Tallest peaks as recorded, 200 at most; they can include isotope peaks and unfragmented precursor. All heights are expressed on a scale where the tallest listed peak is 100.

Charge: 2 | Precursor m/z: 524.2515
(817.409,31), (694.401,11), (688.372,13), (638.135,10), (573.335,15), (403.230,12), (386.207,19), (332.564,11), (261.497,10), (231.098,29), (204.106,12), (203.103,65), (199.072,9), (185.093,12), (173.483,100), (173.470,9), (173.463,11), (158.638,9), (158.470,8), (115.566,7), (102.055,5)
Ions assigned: {"403.230": "y3 +QQK", "573.335": "y5 +GI", "688.372": "y6 +D", "817.409": "y7 +E", "231.098": "b2 +TE", "386.207": "y3-17", "203.103": "a2", "102.055": "imm. E", "204.106": "a2 iso1"}
Hits: {"TEEDGIQQK": 0.99}
PTMs: none; Chemical formula: C42H70N12O19; Calculated mass: 1046.4880 Da; Protein match: CROCC (MEDL_61863, A0A8S3UY90); Organism: Mytilus edulis

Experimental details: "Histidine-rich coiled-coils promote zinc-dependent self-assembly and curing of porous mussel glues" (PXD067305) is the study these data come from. The sample under study is from Mytilus edulis. The sample was digested using trypsin. Spectra from Orbitrap Fusion.